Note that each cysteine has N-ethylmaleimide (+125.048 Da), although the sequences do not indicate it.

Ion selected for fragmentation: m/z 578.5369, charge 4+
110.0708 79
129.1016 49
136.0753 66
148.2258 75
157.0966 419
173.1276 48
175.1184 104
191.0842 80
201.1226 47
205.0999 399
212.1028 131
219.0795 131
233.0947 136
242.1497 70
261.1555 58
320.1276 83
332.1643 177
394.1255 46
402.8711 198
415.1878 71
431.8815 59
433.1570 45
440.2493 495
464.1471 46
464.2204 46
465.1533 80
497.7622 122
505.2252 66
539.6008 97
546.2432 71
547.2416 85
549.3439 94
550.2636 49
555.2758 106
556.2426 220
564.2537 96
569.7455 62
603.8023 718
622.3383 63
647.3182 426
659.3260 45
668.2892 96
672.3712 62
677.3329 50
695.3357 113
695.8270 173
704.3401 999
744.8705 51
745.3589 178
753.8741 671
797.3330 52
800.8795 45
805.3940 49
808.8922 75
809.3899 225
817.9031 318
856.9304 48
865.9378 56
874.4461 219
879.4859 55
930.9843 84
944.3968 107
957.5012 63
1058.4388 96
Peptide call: TMSMLLQVNSPDDTRPHAAAR, 99%
Cleavages seen: 14 of 20 | Observed mass: 2310.118 Da
Explained peaks:
110.0708 → imm(H)
175.1184 → y1
191.0842 → internal-MS-CO
205.0999 → a2
219.0795 → internal-MS
233.0947 → b2
242.1497 → internal-LQ
320.1276 → b3
332.1643 → internal-SML
402.8711 → y11 3+
431.8815 → y12 3+
433.1570 → b4-H2O
440.2493 → y8 2+
497.7622 → y9 2+
546.2432 → b5-H2O
555.2758 → y10 2+
564.2537 → b5
603.8023 → y11 2+
622.3383 → y6
647.3182 → y12 2+
659.3260 → b6-H2O
677.3329 → b6
695.3357 → y13-H2O 2+
695.8270 → y13-NH3 2+
704.3401 → y13 2+
744.8705 → y14-H2O 2+
745.3589 → y14-NH3 2+
753.8741 → y14 2+
805.3940 → b7
808.8922 → y15-H2O 2+
809.3899 → y15-NH3 2+
817.9031 → y15 2+
865.9378 → y16-NH3 2+
874.4461 → y16 2+
879.4859 → y8
930.9843 → y17 2+

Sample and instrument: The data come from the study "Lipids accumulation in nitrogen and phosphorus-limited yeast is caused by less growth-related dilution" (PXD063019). Species in the dataset: Yarrowia lipolytica and Rhodotorula toruloides. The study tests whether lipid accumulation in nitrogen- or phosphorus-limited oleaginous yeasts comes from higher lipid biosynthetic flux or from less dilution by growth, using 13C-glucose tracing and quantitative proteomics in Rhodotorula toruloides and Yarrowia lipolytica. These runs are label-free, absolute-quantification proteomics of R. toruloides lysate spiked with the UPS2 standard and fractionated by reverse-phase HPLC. Experimental condition: strain: IFO0880; material: cells; method: label-free data-dependent acquisition, Orbitrap Fusion Lumos. Digestion enzyme: trypsin. These are HCD spectra.